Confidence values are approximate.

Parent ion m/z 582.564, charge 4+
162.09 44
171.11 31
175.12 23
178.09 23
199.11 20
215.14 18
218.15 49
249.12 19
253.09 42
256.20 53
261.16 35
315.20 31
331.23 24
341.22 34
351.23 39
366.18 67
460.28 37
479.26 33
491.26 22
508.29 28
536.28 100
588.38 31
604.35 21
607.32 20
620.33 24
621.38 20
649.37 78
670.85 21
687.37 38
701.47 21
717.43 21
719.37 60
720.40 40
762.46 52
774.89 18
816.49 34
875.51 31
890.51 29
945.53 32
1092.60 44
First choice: (+57.02)-LLDHILQPTM(+15.99)FEDIKEIAK (possible) / LLDH(+57.02)ILQPTM(+15.99)FEDIKEIAK (unlikely)
The doubt is over which residue is modified.
Measured neutral mass: 2326.227 Da
Fragment ions, assuming the first:
162.09 44 ?
171.11 31 b1
175.12 23 ?
178.09 23 ?
199.11 20 int(PT)
215.14 18 ?
218.15 49 y2
249.12 19 ?
253.09 42 int(DH)
256.20 53 a2
261.16 35 ?
315.20 31 ?
331.23 24 y3
341.22 34 ?
351.23 39 y6^2
366.18 67 int(LDH)
460.28 37 y4
479.26 33 int(LDHI)
491.26 22 ?
508.29 28 a4
536.28 100 b4
588.38 31 ?
604.35 21 ?
607.32 20 ?
620.33 24 y10^2
621.38 20 a5
649.37 78 b5
670.85 21 y11^2
687.37 38 y12-CH4SO^2
701.47 21 y6
717.43 21 ?
719.37 60 y12^2
720.40 40 ?
762.46 52 b6
774.89 18 y13-NH3^2
816.49 34 y7
875.51 31 ?
890.51 29 b7
945.53 32 y8
1092.60 44 y9

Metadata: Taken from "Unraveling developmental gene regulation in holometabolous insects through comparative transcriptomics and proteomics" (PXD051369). The sample was taken from Bombyx mori. The sample: material: whole animal; time: pupa, day 3 post-pupation; stage: pupa. enzyme=trypsin. Instrument: Orbitrap Exploris 480, HCD.